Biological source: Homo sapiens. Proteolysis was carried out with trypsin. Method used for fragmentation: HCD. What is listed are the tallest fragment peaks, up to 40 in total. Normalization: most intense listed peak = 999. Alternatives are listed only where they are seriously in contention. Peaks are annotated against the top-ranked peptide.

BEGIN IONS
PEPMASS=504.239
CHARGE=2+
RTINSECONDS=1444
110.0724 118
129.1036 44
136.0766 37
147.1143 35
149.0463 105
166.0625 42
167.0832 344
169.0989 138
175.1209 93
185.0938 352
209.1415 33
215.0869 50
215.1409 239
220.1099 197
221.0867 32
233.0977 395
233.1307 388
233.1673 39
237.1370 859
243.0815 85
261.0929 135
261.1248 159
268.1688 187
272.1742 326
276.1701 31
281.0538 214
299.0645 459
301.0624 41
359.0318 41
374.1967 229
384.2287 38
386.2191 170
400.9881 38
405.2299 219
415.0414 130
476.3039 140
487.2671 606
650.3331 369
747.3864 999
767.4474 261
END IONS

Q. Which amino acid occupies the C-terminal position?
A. Arginine, written R.

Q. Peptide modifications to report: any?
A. Nope.

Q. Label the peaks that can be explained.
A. [(175.1209, "y1"), (272.1742, "y2"), (386.2191, "y3"), (487.2671, "y4"), (650.3331, "y5"), (747.3864, "y6"), (374.1967, "y6^2"), (261.0929, "b2"), (243.0815, "b2-H2O"), (233.0977, "a2"), (233.1307, "int(PY-CO)"), (261.1248, "int(PY)"), (136.0766, "immonium Y")]

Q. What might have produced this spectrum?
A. EMPYTNPR
Probability correct: 0.99

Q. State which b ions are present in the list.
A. b2.

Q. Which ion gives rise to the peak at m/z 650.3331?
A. m/z 650.3331 = y5; the last 5 residues (YTNPR), charge 1+.

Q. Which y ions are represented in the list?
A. y1, y2, y3, y4, y5 and y6.